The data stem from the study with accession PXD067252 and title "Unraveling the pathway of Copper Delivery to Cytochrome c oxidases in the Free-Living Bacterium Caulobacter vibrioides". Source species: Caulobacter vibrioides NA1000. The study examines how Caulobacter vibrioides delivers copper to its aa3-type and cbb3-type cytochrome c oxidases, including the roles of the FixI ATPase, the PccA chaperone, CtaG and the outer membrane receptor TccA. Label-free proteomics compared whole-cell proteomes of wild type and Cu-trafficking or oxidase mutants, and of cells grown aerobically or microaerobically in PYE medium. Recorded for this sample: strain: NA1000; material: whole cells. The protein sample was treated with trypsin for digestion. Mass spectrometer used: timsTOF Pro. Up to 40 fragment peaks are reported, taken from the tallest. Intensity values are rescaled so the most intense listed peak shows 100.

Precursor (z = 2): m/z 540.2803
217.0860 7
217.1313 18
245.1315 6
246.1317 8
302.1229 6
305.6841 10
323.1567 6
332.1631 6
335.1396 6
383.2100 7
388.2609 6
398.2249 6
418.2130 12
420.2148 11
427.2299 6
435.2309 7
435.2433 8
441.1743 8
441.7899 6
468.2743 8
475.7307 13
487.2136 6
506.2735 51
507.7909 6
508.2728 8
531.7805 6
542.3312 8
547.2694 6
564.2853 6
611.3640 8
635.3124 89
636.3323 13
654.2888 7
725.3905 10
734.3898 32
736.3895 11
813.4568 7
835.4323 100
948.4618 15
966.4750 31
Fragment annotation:
- y3 +PYR, 435.23
- y4 +A, 506.27
- y5 +E, 635.31
- y6 +V, 734.39
- y7 +T, 835.43
- y7++, 418.21
- y8 +M, 966.48
- b2 +IM, 245.13
- y8-H2O, 948.46
- b4-H2O, 427.23
- MTV internal, 332.16
Likeliest peptide: IMTVEAPYR 99%
Modified residues: none
Formula: C48H78N12O14S
Monoisotopic mass: 1078.5481 Da
Mass error: -1.9 ppm
Cleavages seen: 6 of 8
Species: Caulobacter vibrioides
Neutral mass: 1078.546 Da
Residues the ladder does not order: P7-R9